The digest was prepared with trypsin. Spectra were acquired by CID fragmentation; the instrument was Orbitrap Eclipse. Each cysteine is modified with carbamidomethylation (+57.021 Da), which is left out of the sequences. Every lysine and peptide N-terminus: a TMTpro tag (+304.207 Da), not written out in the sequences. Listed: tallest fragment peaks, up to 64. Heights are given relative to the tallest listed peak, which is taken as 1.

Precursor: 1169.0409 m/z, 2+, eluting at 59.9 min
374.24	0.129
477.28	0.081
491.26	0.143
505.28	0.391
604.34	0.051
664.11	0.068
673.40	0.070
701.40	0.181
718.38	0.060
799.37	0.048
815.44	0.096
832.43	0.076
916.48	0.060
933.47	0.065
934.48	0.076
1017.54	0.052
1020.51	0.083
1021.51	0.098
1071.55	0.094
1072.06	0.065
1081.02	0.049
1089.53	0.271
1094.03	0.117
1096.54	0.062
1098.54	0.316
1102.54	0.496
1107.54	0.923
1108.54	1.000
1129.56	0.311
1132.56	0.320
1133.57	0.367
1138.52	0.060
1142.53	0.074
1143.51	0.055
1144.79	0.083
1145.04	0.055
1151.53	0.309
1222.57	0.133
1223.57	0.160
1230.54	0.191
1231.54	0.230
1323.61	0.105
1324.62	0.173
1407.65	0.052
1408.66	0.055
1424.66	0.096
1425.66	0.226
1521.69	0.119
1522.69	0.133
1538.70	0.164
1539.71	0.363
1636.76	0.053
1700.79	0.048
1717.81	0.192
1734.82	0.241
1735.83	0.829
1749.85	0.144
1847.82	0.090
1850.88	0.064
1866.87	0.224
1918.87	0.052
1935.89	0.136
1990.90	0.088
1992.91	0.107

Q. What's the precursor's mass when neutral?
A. 2336.067 Da, which is the difference m/z − 1.00728 multiplied by 2.

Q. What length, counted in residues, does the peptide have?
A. It has 18 residues.

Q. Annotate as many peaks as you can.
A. 491.26 = y4, 604.34 = y5 +I, 718.38 = y6 +N, 832.43 = y7 +N, 933.47 = y8 +T, 1020.51 = y9 +S, 1107.54 = y10 +S, 1222.57 = y11 +D, 1323.61 = y12 +T, 1424.66 = y13 +T, 1538.70 = y14 +N, 1734.82 = y16 +PV, 799.37 = b4, 1230.54 = b8, 1089.53 = y10-18, 1717.81 = y16-17, 505.28 = b2-98, 701.40 = b4-98, 815.44 = b5-98, 916.48 = b6-98, 1017.54 = b7-98, 1132.56 = b8-98, 934.48 = y8+i, 1021.51 = y9+i, 1108.54 = y10+i, 1133.57 = b8-98+i, 1223.57 = y11+i, 1231.54 = b8+i

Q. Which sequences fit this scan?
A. S(ph)MPVNTTDSSTNNITTNR
Reliability: near certain

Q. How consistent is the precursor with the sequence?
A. That is an error of +1.4 ppm, since the calculated m/z is 1169.0393.

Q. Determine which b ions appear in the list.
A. b4 and b8.